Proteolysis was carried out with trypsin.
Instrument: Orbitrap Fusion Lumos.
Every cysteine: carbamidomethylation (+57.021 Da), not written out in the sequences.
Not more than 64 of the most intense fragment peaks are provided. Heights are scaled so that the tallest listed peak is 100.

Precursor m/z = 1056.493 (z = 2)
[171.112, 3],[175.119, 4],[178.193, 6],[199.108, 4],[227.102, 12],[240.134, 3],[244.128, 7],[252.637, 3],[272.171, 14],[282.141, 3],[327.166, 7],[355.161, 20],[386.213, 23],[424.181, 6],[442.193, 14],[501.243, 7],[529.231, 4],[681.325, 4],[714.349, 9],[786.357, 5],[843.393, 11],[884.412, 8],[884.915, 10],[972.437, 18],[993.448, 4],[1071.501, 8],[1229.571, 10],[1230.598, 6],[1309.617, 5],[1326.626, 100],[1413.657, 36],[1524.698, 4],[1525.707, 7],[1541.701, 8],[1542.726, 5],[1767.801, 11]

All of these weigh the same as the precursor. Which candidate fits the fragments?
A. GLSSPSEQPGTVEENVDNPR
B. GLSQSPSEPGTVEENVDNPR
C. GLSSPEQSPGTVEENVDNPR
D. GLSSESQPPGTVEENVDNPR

C

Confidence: confident, 99%
Peak labels:
mz,ion
171.11,b2
175.12,y1
199.11,PE-CO internal
227.10,PE internal
240.13,b3-H2O
272.17,y2
327.17,b4-H2O
355.16,PEQ internal
386.21,y3
442.19,SPEQ internal
501.24,y4
681.33,b7-H2O
714.35,y6
786.36,b8
843.39,y7
884.41,y16 2+
884.92,y16 2+ isotope
972.44,y8
1071.50,y9
1229.57,y11
1326.63,y12
1413.66,y13
1524.70,y14-NH3
1525.71,y14-NH3 isotope
1541.70,y14
1767.80,y16